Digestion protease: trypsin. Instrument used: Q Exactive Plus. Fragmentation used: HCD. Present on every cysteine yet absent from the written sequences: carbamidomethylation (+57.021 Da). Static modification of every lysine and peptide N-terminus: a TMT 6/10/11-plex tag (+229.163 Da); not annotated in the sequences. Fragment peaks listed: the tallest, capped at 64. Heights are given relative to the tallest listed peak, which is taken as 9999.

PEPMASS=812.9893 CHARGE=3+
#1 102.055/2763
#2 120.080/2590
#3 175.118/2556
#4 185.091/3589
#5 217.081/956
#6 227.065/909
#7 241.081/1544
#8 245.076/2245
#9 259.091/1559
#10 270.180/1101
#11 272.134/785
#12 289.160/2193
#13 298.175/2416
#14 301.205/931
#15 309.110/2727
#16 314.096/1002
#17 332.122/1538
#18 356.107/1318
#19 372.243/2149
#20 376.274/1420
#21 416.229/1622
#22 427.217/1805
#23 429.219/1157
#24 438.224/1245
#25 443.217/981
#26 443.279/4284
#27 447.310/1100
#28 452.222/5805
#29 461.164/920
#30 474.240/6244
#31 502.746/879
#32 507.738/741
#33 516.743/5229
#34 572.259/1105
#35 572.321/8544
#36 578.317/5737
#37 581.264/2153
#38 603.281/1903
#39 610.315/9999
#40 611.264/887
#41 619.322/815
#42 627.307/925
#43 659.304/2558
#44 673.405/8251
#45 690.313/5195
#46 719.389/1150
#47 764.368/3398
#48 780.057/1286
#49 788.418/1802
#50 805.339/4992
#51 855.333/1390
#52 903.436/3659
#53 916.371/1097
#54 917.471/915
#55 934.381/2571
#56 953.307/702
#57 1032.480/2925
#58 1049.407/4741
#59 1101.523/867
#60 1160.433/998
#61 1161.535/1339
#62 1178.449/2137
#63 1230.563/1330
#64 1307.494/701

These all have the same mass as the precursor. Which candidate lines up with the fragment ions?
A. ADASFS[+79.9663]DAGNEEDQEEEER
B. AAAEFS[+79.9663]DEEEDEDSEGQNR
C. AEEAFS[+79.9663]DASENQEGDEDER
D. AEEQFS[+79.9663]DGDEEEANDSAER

B fits best. Matches (b and y ions) = 4 for A, 15 for B, 3 for C and 2 for D.

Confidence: high, 99%
Identified fragments: 102.055: immonium E, 120.080: immonium F, 175.118: y1, 217.081: internal SE, 227.065: internal DE-H2O, 241.081: internal EE-H2O, 245.076: internal DE, 259.091: internal EE, 272.134: y2-NH3, 289.160: y2, 301.205: b1, 372.243: b2, 443.279: b3, 474.240: y4, 572.321: b4, 603.281: y5, 690.313: y6, 719.389: b5, 805.339: y7, 903.436: b7-H3PO4, 916.371: y8-H2O, 934.381: y8, 1032.480: b8-H3PO4, 1049.407: y9, 1160.433: y10-H2O, 1178.449: y10, 1307.494: y11